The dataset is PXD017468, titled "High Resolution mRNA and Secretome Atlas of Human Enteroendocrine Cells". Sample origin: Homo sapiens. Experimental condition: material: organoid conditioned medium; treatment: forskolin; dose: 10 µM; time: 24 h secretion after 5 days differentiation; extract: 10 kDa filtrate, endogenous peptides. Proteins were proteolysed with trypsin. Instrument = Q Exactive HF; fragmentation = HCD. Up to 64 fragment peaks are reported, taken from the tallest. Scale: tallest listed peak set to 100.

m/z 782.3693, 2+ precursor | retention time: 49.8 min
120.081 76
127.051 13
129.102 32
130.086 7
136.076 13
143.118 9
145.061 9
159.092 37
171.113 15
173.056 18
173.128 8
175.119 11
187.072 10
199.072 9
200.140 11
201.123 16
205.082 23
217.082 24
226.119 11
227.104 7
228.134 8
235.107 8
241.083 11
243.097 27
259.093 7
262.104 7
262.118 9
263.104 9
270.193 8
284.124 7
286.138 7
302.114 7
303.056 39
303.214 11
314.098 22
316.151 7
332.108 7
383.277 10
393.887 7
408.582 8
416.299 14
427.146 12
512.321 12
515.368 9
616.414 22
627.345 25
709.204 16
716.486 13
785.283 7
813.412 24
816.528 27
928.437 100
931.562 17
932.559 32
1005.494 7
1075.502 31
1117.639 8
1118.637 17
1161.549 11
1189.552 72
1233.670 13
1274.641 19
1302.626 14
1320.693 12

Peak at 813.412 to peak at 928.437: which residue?
gap=115.025; residue=aspartate (D); residue mass=115.027

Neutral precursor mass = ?
1562.724 Da [(m/z − 1.00728) × 2].

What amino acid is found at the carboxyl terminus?
Alanine, written A.

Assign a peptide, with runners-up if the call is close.
RLLEDGEDFNLGDA (confident, 99%)

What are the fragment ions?
120.08	imm. F
187.07	y2-H2O
205.08	y2
262.10	y3
270.19	b2
286.14	int. LGD
383.28	b3
512.32	b4
627.35	b5
813.41	b7
928.44	b8
1075.50	b9
1161.55	a10
1189.55	b10
1274.64	a11
1302.63	b11

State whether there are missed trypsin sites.
n = 1; after R1.

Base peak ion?
m/z 928.437 is labelled b8, which refers to the first 8 residues (RLLEDGED), charge 1+.